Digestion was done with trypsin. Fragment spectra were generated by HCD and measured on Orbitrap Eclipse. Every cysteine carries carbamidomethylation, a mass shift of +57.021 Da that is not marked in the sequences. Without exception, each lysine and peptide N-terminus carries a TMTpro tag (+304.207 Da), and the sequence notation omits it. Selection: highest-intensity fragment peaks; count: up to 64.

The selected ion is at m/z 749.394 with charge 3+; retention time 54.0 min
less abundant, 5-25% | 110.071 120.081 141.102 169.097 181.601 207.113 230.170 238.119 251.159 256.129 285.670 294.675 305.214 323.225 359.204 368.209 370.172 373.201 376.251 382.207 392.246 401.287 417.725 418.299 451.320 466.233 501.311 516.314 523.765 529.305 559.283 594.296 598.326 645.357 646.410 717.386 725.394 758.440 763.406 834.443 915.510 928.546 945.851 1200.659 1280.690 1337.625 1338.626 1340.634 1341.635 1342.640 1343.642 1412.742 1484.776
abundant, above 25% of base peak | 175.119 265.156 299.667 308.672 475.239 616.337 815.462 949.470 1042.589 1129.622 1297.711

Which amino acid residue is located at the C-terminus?
R, that is, arginine.

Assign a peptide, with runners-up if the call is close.
SHSFADPASNLGLEDIIR 99%

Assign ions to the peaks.
475.239: b6++, 815.462: y7+, 1297.711: y12+, 949.470: b6+, 308.672: b3++, 1129.622: y10+, 299.667: b3-H2O++, 265.156: b2++, 616.337: b3+, 1042.589: y9+, 175.119: y1+, 401.287: y3+, 529.305: b2+, 928.546: y8+, 392.246: b1+, 1200.659: y11+, 466.233: b6-H2O++, 417.725: b5++, 373.201: b4-H2O++, 382.207: b4++, 516.314: y4+, 559.283: b8++, 763.406: b4+, 645.357: y5+, 758.440: y6+, 120.081: Imm-F, 169.097: internal PA, 1412.742: y13+, 834.443: b5+, 1280.690: y12-NH3+, 110.071: Imm-H, 370.172: internal PASN, 523.765: b7++, 598.326: b3-H2O+, 305.214: whole tag, 141.102: internal PA-CO, 256.129: internal PAS, 238.119: internal PAS-H2O, 501.311: a2+

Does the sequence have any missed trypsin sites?
No missed cleavages.